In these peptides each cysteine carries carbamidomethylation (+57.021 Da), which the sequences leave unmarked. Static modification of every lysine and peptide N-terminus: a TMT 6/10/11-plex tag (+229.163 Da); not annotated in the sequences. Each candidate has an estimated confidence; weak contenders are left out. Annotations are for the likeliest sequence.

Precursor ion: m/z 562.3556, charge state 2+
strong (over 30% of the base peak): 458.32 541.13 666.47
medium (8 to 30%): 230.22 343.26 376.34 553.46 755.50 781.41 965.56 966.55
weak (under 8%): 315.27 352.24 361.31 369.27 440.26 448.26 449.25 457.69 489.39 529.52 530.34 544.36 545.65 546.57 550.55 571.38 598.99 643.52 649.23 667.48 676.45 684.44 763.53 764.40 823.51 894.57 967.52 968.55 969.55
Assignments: y3 +PPR at 369.27; y6 +LIA at 666.47; y7 +N(deam) at 781.41; b1 +I at 343.26; b2 +N(deam) at 458.32; b3 +L at 571.38; b4 +I at 684.44; b5 +A at 755.50; y3-17 at 352.24; y7-17 at 764.40; a1 at 315.27
Possible peptides:
1. IN(deam)LIAPPR (confidence 0.99)
Mass error: +0.2 ppm
Matched intensity: 57%
Bonds covered: 5 of 7
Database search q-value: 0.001
Source protein: Eukaryotic translation initiation factor 2 subunit 1 (EIF2S1, P05198)

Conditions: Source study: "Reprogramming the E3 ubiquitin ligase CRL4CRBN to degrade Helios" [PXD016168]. The biological source of the sample is Homo sapiens. Recorded for this sample: run type: fraction series; strain: Jurkat; material: cells; health: T-cell acute lymphoblastic leukemia cell line; time: 4 hours; tmt channels: vehicle (DMSO) x3, ALV1 1 µM, ALV2 1 µM; fraction: 4. Proteolysis: trypsin. Recorded with CID fragmentation (instrument: Orbitrap Fusion Lumos). Fragments were measured at unit resolution, so match them within 0.5 m/z.